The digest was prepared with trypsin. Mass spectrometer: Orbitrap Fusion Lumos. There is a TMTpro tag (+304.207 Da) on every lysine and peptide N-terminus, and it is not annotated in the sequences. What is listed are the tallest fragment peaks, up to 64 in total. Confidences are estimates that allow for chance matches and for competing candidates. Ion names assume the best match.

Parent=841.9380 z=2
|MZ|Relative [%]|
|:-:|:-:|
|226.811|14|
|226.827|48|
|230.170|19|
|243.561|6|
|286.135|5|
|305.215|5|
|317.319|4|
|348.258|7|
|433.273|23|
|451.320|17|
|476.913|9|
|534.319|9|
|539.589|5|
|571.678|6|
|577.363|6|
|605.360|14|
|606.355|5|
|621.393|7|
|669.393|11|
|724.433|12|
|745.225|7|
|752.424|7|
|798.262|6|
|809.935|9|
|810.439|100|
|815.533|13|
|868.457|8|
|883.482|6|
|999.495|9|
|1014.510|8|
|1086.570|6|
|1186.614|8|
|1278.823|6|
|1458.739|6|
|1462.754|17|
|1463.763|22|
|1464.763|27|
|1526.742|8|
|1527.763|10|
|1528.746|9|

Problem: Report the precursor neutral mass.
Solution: Taking the proton mass 1.00728 off the m/z and then multiplying by 2 gives 1681.861 Da.

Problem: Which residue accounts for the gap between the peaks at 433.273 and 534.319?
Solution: The two peaks differ by 101.046; this matches threonine (T), residue mass 101.048.

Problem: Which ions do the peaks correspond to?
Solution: b(1) (433.273), y(1) (451.320), b(3) (605.360), a(4) (724.433), y(3) (669.393), precursor-64^2 (809.935), b(2) (534.319), y(8)-64 (1186.614), b(4) (752.424), a(3) (577.363), intact tag (305.215)

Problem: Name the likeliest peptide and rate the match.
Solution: QTAFM(ox)DSMK
Confidence: confident, 98%

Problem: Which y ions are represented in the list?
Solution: y1 and y3.

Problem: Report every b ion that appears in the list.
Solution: b1, b2, b3 and b4.

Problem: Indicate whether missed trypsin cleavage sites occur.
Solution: None were missed.

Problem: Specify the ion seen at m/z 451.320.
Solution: Ion: y(1). m/z: 451.320. Corresponds to the last residue (K), charge 1+.